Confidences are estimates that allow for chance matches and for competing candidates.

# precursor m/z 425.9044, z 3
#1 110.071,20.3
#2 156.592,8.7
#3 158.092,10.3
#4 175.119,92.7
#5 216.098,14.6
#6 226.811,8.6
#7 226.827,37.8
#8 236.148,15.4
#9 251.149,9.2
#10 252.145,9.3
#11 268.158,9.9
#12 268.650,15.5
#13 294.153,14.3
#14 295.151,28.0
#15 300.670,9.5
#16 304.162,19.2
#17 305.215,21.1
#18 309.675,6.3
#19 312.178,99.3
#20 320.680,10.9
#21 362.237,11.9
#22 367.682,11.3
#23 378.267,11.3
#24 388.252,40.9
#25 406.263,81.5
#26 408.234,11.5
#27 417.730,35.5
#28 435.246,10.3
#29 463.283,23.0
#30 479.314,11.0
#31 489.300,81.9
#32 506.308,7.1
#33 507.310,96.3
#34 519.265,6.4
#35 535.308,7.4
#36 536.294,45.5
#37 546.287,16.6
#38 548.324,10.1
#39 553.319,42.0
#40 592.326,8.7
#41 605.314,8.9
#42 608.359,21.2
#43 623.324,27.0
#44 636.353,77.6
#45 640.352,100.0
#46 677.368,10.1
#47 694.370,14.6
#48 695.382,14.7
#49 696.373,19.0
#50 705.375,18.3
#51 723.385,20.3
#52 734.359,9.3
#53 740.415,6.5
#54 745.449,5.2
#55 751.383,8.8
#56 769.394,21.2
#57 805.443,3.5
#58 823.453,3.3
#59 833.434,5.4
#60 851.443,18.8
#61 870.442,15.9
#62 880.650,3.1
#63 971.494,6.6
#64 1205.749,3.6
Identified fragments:
y1 +R: 175.119
y2 +H: 312.178
y2++: 156.592
y4 +QI: 553.319
y5 +S: 640.352
y5++: 320.680
y6 +E: 769.394
y7 +T: 870.442
b1 +[+304.2071]-T: 406.263
b2 +T: 507.310
b3 +E: 636.353
b4 +S: 723.385
b5 +Q: 851.443
y1-NH3: 158.092
y2-NH3: 295.151
y3-NH3: 408.234
y4-H2O: 535.308
y4-NH3: 536.294
y4-NH3++: 268.650
y5-NH3: 623.324
y6-H2O: 751.383
b2-H2O: 489.300
b4-H2O: 705.375
b5-H2O: 833.434
a1: 378.267
a2: 479.314
a3: 608.359
a5: 823.453
SQ internal: 216.098
IH internal: 251.149
H immonium: 110.071
cleaved tag: 305.215
Sequences that fit: {"[+304.2071]-TTESQIHR": "99%"}
Modifications: a TMTpro tag on the N-terminus
Theoretical neutral mass: 1274.6904 Da
Matched intensity: 72%
Bonds covered: 7 of 7
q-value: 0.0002
Measured neutral mass: 1274.691 Da
Stretches of unproven order: none

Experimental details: Digested with trypsin. Run on Orbitrap Fusion Lumos.